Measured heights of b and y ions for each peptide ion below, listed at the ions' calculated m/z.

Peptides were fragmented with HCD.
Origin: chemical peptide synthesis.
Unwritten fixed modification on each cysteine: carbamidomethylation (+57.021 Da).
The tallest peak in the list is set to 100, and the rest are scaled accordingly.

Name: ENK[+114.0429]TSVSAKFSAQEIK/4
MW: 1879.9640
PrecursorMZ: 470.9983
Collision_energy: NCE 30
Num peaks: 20
147.113 23 y_1
260.197 21 y_2
337.659 3 b_5^2+
389.239 6 y_3
403.228 2 y_11^3+
475.769 22 y_8^2+
486.231 5 b_3
511.287 14 y_9^2+
517.298 8 y_4
554.803 100 y_10^2+
588.335 11 y_5
604.338 30 y_11^2+
647.854 30 y_12^2+
674.310 4 b_5
675.367 30 y_6
698.378 11 y_13^2+
822.436 47 y_7
950.531 10 y_8
1021.568 4 y_9
1108.600 6 y_10

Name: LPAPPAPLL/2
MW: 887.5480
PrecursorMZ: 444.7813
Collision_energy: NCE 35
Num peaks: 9
132.102 37 y_1
211.144 15 b_2
245.186 9 y_2
342.239 9 y_3
379.234 21 b_4
476.287 13 b_5
547.324 100 b_6
644.377 7 b_7
757.461 8 b_8

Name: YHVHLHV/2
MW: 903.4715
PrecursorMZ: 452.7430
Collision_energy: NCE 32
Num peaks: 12
118.086 15 y_1
255.145 82 y_2
301.130 100 b_2
368.229 20 y_3
371.211 64 y_6^2+
394.204 19 b_6^2+
400.198 23 b_3
505.288 25 y_4
537.257 14 b_4
604.357 45 y_5
650.341 23 b_5
741.415 4 y_6

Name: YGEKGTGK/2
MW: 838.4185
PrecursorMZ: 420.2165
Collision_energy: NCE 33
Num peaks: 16
147.113 22 y_1
204.134 15 y_2
221.092 20 b_2
245.653 2 y_5^2+
305.182 10 y_3
310.174 2 y_6^2+
338.685 25 y_7^2+
350.135 4 b_3
362.203 47 y_4
478.230 1 b_4
490.298 35 y_5
535.251 2 b_5
619.341 18 y_6
636.299 2 b_6
676.362 100 y_7
693.320 5 b_7

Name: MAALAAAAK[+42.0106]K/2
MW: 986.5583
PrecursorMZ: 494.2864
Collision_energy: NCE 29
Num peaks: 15
147.113 4 y_1
203.085 60 b_2
274.122 90 b_3
317.218 19 y_2
357.729 3 y_7^2+
387.206 9 b_4
388.255 17 y_3
458.243 4 b_5
459.293 25 y_4
529.280 1 b_6
530.330 54 y_5
601.367 100 y_6
714.451 40 y_7
785.488 60 y_8
856.525 26 y_9

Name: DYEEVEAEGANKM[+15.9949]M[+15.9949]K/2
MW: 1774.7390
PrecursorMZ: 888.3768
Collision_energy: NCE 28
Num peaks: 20
279.098 42 b_2
294.148 8 y_2
408.140 50 b_3
441.184 17 y_3
537.183 100 b_4
570.755 8 y_10^2+
620.289 25 y_11^2+
636.251 33 b_5
683.321 17 y_5
684.810 25 y_12^2+
749.332 33 y_13^2+
765.294 25 b_6
811.380 58 y_7
830.863 25 y_14^2+
836.331 17 b_7
940.423 25 y_8
965.373 8 b_8
1011.460 42 y_9
1140.502 42 y_10
1239.571 17 y_11

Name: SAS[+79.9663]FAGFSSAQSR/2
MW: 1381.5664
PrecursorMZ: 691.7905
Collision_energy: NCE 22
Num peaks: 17
159.076 5 b_2
175.119 3 y_1
262.151 9 y_2
326.075 6 b_3
390.210 5 y_3
461.247 5 y_4
544.180 11 b_5
548.279 22 y_5
612.756 11 y_11^2+
635.311 64 y_6
748.270 3 b_7
782.379 21 y_7
839.401 100 y_8
910.438 44 y_9
1057.506 9 y_10
1121.430 4 b_11
1224.505 3 y_11

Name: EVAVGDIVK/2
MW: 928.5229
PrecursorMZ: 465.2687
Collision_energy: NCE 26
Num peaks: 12
147.113 6 y_1
229.118 13 b_2
246.181 6 y_2
300.155 5 b_3
315.695 5 y_6^2+
351.213 7 y_7^2+
359.265 5 y_3
456.245 3 b_5
474.292 3 y_4
531.314 100 y_5
630.382 31 y_6
701.419 66 y_7

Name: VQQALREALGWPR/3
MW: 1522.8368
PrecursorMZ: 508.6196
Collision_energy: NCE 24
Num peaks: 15
228.134 18 b_2
272.172 2 y_2
356.193 2 b_3
413.233 2 b_7^2+
448.751 3 b_8^2+
458.251 1 y_3
492.772 2 y_8^2+
505.293 2 b_9^2+
515.273 9 y_4
549.314 4 y_9^2+
584.833 16 y_10^2+
628.357 5 y_5
648.862 100 y_11^2+
712.891 18 y_12^2+
896.495 2 b_8

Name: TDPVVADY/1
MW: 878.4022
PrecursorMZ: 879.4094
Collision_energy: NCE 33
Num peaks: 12
182.081 8 y_1
217.082 14 b_2
297.108 36 y_2
314.135 91 b_3
368.145 6 y_3
413.203 100 b_4
467.214 8 y_4
512.271 60 b_5
566.282 2 y_5
583.309 19 b_6
663.335 24 y_6
698.336 6 b_7

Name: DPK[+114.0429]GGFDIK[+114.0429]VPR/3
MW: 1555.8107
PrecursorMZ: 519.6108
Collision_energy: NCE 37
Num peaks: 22
175.119 36 y_1
186.124 3 y_3^2+
213.087 3 b_2
272.172 88 y_2
307.193 4 y_4^2+
358.672 2 b_6^2+
363.735 8 y_5^2+
371.240 88 y_3
455.225 37 b_3
494.782 7 y_7^2+
512.246 6 b_4
523.293 3 y_8^2+
569.268 6 b_5
613.378 100 y_4
716.336 28 b_6
726.462 16 y_5
831.363 16 b_7
841.489 11 y_6
944.447 5 b_8
988.557 6 y_7
1045.579 5 y_8
1102.600 7 y_9

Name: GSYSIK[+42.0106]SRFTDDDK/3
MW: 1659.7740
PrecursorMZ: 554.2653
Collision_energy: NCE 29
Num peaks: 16
145.061 8 b_2
147.113 9 y_1
262.140 25 y_2
308.124 2 b_3
377.167 8 y_3
395.156 3 b_4
492.225 9 y_8^2+
577.278 33 y_9^2+
593.241 2 y_5
633.820 38 y_10^2+
677.336 100 y_11^2+
678.346 11 b_6
740.310 3 y_6
758.868 31 y_12^2+
983.443 3 y_8
1153.548 2 y_9